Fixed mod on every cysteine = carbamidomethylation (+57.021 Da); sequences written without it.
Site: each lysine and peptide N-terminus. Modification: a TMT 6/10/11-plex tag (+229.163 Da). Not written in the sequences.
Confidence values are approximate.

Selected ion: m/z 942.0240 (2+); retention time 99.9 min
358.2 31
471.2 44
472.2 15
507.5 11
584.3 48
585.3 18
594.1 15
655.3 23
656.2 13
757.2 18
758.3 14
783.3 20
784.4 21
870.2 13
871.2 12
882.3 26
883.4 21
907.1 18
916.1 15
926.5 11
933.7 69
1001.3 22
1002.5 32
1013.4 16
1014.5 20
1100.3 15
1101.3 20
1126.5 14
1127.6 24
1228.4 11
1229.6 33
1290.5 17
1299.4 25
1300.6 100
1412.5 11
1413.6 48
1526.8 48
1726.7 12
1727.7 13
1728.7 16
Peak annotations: 358.2 is b1 | 471.2 is b2 | 472.2 is b2 isotope | 584.3 is b3 | 585.3 is b3 isotope | 594.1 is y5 | 655.3 is b4 | 656.2 is b4 isotope | 757.2 is y6 | 783.3 is b5 | 870.2 is y7 | 882.3 is b6 | 933.7 is precursor-17(2+) | 1001.3 is y8 | 1013.4 is b7 | 1100.3 is y9 | 1126.5 is b8 | 1228.4 is y10 | 1299.4 is y11 | 1412.5 is y12
Putative IDs:
- QLIAQVMLYSQGFR (99%)
Modifications: only the fixed ones; Chemical formula: C83[13C]4H140N21[15N]O22S; Monoisotopic mass: 1882.0338 Da; Mass error: -0.2 ppm; Bonds covered: 9 of 13; Protein: Cytoplasmic dynein 1 heavy chain 1 (Dync1h1, Q9JHU4); Position in protein: 2045-2058; Organism: Mus musculus; Neutral mass: 1882.033 Da; Order taken from the database: S10-R14

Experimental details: The sample is from Mus musculus. For digestion, trypsin was used. Which fragmentation method? CID. MS2 resolution: low (0.5 m/z tolerance).